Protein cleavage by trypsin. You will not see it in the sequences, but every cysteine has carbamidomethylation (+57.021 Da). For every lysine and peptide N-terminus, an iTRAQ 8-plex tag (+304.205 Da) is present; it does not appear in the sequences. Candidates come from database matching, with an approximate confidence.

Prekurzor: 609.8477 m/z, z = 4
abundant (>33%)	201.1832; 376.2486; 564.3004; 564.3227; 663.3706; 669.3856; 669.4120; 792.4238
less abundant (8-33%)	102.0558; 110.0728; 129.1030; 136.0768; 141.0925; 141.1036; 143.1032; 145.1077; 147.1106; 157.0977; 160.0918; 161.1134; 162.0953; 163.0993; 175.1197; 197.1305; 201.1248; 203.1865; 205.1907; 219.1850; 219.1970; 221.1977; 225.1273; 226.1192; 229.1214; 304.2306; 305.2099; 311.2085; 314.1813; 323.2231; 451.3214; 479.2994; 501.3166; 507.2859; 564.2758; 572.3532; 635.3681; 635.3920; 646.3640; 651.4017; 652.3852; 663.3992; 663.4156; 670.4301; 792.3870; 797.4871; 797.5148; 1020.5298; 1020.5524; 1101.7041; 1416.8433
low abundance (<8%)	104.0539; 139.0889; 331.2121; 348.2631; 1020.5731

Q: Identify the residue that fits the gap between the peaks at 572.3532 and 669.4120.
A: The match is proline (P): gap 97.0588, residue mass 97.0528.

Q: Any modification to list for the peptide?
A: No.

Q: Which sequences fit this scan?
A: AMGVELDLSDKPAGLGVR [0.99]

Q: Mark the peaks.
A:
175.1197 → y(1) +R
331.2121 → y(3) +GV
501.3166 → y(5) +GL
572.3532 → y(6) +A
669.4120 → y(7) +P
1101.7041 → y(8) +K
652.3852 → y(10)²⁺ +SD
1416.8433 → y(11) +L
376.2486 → b(1) +A
507.2859 → b(2) +M
564.3227 → b(3) +G
663.3706 → b(4) +V
792.4238 → b(5) +E
1020.5298 → b(7) +LD
314.1813 → y(3)-NH3
479.2994 → a(2)
129.1030 → int. GV-CO
157.0977 → int. GV
201.1248 → int. LS
226.1192 → int. PAG
635.3681 → int. SDK
102.0558 → imm. E
104.0539 → imm. M